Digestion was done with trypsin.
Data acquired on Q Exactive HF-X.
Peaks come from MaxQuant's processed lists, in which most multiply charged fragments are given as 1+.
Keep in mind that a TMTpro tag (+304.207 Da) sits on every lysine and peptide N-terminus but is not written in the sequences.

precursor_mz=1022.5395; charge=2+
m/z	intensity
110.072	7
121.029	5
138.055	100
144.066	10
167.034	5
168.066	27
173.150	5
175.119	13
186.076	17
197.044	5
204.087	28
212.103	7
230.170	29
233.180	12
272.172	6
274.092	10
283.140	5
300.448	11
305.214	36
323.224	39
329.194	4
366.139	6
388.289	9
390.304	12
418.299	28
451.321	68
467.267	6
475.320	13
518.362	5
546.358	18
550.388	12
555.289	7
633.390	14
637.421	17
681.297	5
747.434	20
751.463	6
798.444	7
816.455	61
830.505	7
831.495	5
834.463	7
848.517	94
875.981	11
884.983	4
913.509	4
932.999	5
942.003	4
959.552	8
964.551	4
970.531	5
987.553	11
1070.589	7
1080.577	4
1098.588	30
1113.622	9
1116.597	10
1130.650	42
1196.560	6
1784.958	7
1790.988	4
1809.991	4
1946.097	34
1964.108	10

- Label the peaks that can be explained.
  - internal PN, 212.103
- internal PGQ, 283.140
- intact tag, 305.214
- a1, 390.304
- b1, 418.299
- y1, 451.321
- b2, 475.320
- a3, 518.362
- b3, 546.358
- y2, 550.388
- b4, 633.390
- y3, 637.421
- b5, 747.434
- y4, 751.463
- b6-H3PO4, 816.455
- y5-H2O, 830.505
- y5-NH3, 831.495
- y5, 848.517
- b7-H3PO4, 913.509
- y6-NH3, 959.552
- b8-H3PO4, 970.531
- b9-H3PO4, 1098.588
- y8-NH3, 1113.622
- y8, 1130.650
- b9, 1196.560

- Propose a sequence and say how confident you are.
  LGASNS(ph)PGQPNSVK
Match confidence: 0.99

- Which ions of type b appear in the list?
  b1, b2, b3, b4, b5 and b9.

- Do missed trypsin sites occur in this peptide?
  Zero.